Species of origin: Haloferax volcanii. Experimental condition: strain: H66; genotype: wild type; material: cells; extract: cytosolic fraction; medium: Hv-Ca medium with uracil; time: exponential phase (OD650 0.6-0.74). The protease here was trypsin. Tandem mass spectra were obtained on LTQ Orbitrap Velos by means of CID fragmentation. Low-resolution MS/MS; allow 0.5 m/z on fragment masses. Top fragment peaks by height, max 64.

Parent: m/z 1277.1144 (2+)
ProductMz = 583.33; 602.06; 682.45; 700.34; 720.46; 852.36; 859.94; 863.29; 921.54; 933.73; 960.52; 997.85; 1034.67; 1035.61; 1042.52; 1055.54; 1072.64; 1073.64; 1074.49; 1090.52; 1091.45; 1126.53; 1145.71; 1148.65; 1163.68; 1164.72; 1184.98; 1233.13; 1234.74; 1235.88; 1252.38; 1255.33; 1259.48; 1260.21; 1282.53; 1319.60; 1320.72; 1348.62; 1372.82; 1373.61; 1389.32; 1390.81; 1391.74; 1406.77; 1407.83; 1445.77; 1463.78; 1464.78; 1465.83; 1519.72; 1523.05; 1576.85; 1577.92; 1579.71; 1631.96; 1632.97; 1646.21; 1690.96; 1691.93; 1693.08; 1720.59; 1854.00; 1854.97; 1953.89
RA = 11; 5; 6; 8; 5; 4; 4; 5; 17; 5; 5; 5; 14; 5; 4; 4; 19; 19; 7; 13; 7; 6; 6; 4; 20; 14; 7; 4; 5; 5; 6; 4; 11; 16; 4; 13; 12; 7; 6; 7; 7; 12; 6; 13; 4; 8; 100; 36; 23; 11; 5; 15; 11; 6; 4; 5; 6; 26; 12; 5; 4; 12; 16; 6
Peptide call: EGDIGEVYNIGSGVELSNLETTEK
Est. probability: 90%
PTMs: none
Chemical formula: C108H173N27O44
Monoisotopic mass: 2552.2130 Da
Share of listed intensity explained: 70%
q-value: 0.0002
From protein: Low-salt glycan biosynthesis protein Agl12 (agl12, D4GU72)
Taxon: Haloferax volcanii
Observed mass: 2552.214 Da
Order not fixed by the main ion series: E1-V7, G13-V14, S17-N18, L19-K24
Assignments:
  720.46 y(6)
  921.54 y(8)
  1034.67 y(9)
  1163.68 y(10)
  1319.60 y(12)
  1406.77 y(13)
  1463.78 y(14)
  1576.85 y(15)
  1690.96 y(16)
  1854.00 y(17)
  700.34 b(7)
  1090.52 b(10)
  1234.74 b(12)
  1390.81 b(14)
  1519.72 b(15)
  1632.97 b(16)
  1145.71 y(10)-H2O
  1445.77 y(14)-H2O
  583.33 b(6)-H2O
  682.45 b(7)-H2O
  960.52 b(9)-NH3
  1072.64 b(10)-H2O
  1372.82 b(14)-H2O
  1373.61 b(14)-NH3
  1035.61 y(9) M+1
  1091.45 b(10) M+1
  1164.72 y(10) M+1
  1320.72 y(12) M+1
  1391.74 b(14) M+1
  1407.83 y(13) M+1
  1464.78 y(14) M+1
  1577.92 y(15) M+1
  1691.93 y(16) M+1
  1854.97 y(17) M+1